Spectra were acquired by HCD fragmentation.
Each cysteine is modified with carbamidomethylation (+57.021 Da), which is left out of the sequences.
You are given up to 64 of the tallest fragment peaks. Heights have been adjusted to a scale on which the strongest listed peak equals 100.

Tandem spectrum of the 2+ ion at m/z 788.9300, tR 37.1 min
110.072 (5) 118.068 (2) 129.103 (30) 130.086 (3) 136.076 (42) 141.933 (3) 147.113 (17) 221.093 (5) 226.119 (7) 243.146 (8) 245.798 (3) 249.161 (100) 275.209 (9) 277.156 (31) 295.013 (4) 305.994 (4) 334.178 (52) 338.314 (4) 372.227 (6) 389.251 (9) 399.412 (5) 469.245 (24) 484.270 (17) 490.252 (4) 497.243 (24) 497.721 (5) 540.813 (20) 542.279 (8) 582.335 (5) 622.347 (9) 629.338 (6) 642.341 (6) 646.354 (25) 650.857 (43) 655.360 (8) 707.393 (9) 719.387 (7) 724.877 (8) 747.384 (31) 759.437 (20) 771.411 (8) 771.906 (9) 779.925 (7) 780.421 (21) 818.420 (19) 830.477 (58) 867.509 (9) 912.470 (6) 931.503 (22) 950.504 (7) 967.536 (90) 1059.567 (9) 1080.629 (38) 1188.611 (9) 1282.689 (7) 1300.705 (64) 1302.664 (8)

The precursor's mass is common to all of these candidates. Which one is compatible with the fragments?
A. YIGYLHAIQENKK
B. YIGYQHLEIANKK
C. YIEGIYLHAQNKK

Answer: A, YIGYLHAIQENKK. Tally of matched b and y ions: 23 for A, 14 for B and 9 for C.

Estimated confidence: 99%
Labelled peaks:
| m/z | ion |
|---|---|
| 147.113 | y1 +K |
| 275.209 | y2 +K |
| 389.251 | y3 +N |
| 646.354 | y5 +QE |
| 759.437 | y6 +I |
| 830.477 | y7 +A |
| 967.536 | y8 +H |
| 484.270 | y8 2+ |
| 1080.629 | y9 +L |
| 540.813 | y9 2+ |
| 622.347 | y10 2+ +Y |
| 1300.705 | y11 +G |
| 650.857 | y11 2+ |
| 707.393 | y12 2+ +I |
| 277.156 | b2 +YI |
| 334.178 | b3 +G |
| 497.243 | b4 +Y |
| 747.384 | b6 +LH |
| 818.420 | b7 +A |
| 931.503 | b8 +I |
| 1059.567 | b9 +Q |
| 1188.611 | b10 +E |
| 1302.664 | b11 +N |
| 129.103 | y1-H2O |
| 130.086 | y1-NH3 |
| 372.227 | y3-NH3 |
| 950.504 | y8-NH3 |
| 1282.689 | y11-H2O |
| 642.341 | y11-NH3 2+ |
| 249.161 | a2 |
| 469.245 | a4 |
| 719.387 | a6 |
| 779.925 | precursor-H2O 2+ |
| 780.421 | precursor-NH3 2+ |
| 221.093 | internal-GY |
| 243.146 | internal-NK |
| 110.072 | H immonium |
| 136.076 | Y immonium |